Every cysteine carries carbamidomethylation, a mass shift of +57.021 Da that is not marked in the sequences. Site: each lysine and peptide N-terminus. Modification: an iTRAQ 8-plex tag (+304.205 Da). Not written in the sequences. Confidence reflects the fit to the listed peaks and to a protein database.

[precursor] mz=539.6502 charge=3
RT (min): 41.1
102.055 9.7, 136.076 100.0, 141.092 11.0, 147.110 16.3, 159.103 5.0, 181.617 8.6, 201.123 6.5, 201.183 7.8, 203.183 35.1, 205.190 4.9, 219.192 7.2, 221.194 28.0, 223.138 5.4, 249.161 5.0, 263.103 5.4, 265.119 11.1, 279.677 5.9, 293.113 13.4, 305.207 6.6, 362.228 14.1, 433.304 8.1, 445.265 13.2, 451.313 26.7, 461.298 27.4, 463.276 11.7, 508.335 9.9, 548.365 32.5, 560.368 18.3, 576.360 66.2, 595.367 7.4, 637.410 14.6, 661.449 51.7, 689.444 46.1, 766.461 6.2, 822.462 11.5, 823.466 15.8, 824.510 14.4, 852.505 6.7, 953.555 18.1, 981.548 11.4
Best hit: GVVFDVTSGK
Estimated probability: 0.99
Elemental formula: C59[13C]14H121N17[15N]2O21 | Theoretical neutral mass: 1615.9395 Da | Mass error: -6.6 ppm | Share of listed intensity explained: 17% | Bond coverage: 7 of 9 | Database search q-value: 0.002 | Neutral mass: 1615.929 Da | Residues the ladder does not order: F4-D5, V6-T7
Annotated peaks:
mz,ion
362.228,b1
433.304,a2
451.313,y1
461.298,b2
508.335,y2
560.368,b3
595.367,y3
822.462,b5

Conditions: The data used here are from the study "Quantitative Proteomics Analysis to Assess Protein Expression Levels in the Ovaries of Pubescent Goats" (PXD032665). The sample under study is from Capra hircus. Sample conditions: strain: Anhui white goat; material: ovary; itraq mix: prepubertal and pubertal ovaries. Digest: trypsin. The instrument in this experiment was Q Exactive HF.